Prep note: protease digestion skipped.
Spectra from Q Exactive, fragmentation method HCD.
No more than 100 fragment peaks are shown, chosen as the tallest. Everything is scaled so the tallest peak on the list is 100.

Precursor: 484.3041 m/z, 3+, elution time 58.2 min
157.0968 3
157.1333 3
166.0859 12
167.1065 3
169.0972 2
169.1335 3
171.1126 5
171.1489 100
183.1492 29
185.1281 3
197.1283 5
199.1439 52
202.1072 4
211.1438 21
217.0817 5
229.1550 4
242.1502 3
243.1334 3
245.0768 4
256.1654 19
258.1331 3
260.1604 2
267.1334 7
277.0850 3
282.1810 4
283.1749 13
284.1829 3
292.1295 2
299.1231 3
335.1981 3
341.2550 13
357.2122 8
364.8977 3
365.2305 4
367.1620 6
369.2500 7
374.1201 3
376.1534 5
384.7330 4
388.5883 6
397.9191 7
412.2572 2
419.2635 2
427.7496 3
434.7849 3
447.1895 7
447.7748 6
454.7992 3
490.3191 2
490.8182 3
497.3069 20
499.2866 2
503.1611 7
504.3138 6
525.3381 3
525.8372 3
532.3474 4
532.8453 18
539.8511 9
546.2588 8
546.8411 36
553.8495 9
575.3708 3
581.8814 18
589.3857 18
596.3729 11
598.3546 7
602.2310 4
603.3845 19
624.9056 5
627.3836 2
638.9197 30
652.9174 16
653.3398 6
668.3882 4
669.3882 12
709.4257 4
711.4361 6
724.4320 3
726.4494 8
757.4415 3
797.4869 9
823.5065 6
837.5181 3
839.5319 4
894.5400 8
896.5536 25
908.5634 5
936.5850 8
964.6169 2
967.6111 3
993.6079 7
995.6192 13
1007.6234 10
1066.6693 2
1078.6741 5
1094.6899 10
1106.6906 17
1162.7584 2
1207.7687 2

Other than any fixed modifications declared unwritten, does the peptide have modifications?
None.

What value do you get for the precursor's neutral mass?
The expression (m/z − 1.00728) × 3 evaluates to 1449.890 Da.

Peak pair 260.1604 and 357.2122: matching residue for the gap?
The gap comes to 97.0518. The residue that fits is proline (P), residue mass 97.0528.

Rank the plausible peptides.
VVGIKVDKGVVPLAG
Confidence: firm, 99%
Other candidates: none in contention

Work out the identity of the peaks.
171.1489 a2 | 199.1439 b2 | 242.1502 y3-H2O | 256.1654 b3 | 260.1604 y3 | 282.1810 PLA internal | 341.2550 a4 | 357.2122 y4 | 369.2500 b4 | 596.3729 b12++ | 652.9174 b13++ | 711.4361 b7 | 839.5319 b8 | 896.5536 b9 | 995.6192 b10 | 1094.6899 b11

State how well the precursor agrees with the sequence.
From the calculated m/z, 484.3046, an error of -1.0 ppm follows.

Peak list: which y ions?
y3 and y4.

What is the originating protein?
Fructose-bisphosphate aldolase C (ALDOC, P09972), residues 104 to 118; it is shared, with other genes numbering 1.